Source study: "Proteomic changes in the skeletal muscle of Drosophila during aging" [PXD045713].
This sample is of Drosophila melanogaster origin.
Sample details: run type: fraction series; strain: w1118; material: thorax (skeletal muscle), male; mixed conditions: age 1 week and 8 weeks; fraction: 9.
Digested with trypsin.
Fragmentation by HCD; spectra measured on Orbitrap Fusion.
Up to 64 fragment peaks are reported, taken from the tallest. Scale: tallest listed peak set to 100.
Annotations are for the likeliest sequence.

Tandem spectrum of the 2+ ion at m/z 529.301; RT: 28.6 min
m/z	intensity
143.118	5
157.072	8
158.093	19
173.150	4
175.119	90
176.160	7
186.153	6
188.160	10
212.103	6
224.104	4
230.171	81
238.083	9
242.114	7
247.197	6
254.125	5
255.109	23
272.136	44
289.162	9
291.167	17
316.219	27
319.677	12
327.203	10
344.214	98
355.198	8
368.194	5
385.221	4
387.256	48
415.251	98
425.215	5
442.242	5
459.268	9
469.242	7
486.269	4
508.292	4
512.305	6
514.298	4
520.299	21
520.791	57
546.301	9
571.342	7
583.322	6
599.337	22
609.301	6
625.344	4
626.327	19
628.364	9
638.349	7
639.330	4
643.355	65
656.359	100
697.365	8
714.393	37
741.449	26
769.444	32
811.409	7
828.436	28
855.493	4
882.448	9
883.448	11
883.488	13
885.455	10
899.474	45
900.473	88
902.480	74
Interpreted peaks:
656.359 b5
344.214 b1
415.251 b2
175.119 y1
230.171 intact tag
643.355 y6
520.791 parent-17^2
387.256 a2
272.136 y2-17
714.393 y7
769.444 b6
316.219 a1
741.449 a6
599.337 b4
520.299 parent-18^2
626.327 y6-17
158.093 y1-17
883.488 b7
628.364 a5
459.268 y4
289.162 y2
546.301 y5
355.198 PSGL internal
697.365 y7-17
638.349 b5-18
242.114 PSG internal
469.242 PSGLN internal
571.342 a4
512.305 b3
442.242 y4-17
224.104 PSG-18 internal
385.221 y3-17
625.344 y6-18
639.330 b5-17
855.493 a7
Rank 1: (+229.16)-NAPSGLNR (prob. 99%)
Formula: C41[13C]4H77N14[15N]O14 | Theoretical neutral mass: 1056.5879 Da | Intensity explained: 70% | Bond coverage: 7 of 7 | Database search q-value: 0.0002 | Observed mass: 1056.587 Da | Order not shown by the fragments: none